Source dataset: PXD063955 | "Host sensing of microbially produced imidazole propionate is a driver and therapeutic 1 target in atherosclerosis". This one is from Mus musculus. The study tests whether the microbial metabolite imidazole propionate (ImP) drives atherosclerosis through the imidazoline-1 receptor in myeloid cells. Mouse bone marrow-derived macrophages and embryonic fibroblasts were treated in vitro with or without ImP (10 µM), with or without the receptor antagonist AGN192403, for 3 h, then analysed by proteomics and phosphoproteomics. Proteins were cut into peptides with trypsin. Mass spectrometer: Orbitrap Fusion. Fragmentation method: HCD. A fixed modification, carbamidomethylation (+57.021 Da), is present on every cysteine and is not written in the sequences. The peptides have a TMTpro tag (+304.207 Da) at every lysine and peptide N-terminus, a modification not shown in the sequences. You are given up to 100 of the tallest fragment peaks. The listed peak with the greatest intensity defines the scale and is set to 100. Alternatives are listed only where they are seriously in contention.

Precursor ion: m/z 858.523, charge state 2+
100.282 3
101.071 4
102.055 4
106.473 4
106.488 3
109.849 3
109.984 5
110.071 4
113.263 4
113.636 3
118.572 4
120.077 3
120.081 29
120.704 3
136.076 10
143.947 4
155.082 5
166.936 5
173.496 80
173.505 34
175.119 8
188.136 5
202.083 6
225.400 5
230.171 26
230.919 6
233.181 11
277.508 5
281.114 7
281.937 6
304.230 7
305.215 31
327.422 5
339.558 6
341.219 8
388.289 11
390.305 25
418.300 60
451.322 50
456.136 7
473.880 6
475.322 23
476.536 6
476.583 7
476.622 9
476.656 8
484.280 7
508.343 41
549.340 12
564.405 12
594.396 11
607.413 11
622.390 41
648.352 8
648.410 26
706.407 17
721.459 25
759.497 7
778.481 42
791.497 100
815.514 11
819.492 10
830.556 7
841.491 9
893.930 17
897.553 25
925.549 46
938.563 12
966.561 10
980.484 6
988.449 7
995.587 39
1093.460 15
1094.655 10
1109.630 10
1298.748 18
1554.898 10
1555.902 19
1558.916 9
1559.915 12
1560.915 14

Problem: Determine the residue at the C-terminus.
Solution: Lysine (K).

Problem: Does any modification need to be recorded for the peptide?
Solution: None to report.

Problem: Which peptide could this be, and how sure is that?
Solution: IGFVGFPSVGK
Match probability: 0.99

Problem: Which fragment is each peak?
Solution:
  451.322 y1
  508.343 y2
  607.413 y3
  791.497 y5
  938.563 y6
  995.587 y7
  1094.655 y8
  1298.748 y10
  418.300 b1
  475.322 b2
  622.390 b3
  721.459 b4
  778.481 b5
  925.549 b6
  1109.630 b8
  390.305 a1
  594.396 a3
  897.553 a6
  120.081 imm F
  305.215 cleaved tag

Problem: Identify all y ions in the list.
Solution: y1, y2, y3, y5, y6, y7, y8 and y10.

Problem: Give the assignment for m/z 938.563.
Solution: The ion at m/z 938.563 is y6, corresponding to the last 6 residues (FPSVGK), charge 1+.